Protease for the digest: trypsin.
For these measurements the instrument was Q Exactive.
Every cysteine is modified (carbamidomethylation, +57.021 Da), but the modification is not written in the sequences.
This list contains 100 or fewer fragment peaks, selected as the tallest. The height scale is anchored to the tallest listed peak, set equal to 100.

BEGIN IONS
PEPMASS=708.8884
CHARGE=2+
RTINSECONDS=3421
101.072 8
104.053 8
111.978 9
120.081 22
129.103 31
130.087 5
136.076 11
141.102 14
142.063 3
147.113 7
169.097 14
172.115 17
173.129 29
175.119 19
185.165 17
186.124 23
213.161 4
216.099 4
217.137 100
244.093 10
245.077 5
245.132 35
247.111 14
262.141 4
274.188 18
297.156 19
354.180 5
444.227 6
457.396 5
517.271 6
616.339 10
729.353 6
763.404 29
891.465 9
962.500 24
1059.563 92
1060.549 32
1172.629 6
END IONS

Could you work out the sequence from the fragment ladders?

The 2+ precursor ion, m/z 708.8884, has neutral mass 1415.762 Da.

y series from the C-terminal end, starting value H2O + H+ (19.018):
y1 175.119: +156.101 = R
y2 274.188: +99.069 = V
y4 517.271: +243.083 = a gap, perhaps D + Q, or E + N, or G + W
y5 616.339: +99.068 = V
y6 763.404: +147.065 = F
y7 891.465: +128.061 = Q
y8 962.500: +71.035 = A
y9 1059.563: +97.063 = P
y10 1172.629: +113.066 = L/I
MH+ minus the last y ion: 244.14 = a gap, perhaps F + P, or L/I + M

Together the steps give [244.14 Da]LPAQFV[243.083 Da]VR, with each open stretch written as its mass. L = Leu or Ile.

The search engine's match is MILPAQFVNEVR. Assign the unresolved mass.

Gap 244.14 -> MI (244.125)
Gap 243.083 -> NE (243.086)
Its calculated mass is 1415.760 Da, and the precursor gives 1415.762.

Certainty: very strong, 99%
Annotation: 101.072: immonium Q, 104.053: immonium M, 120.081: immonium F, 141.102: PA-28 internal, 169.097: PA internal, 175.119: y1, 216.099: NE-28 internal, 217.137: a2, 244.093: NE internal, 245.132: b2, 274.188: y2, 297.156: PAQ internal, 517.271: y4, 616.339: y5, 763.404: y6, 891.465: y7, 962.500: y8, 1059.563: y9, 1172.629: y10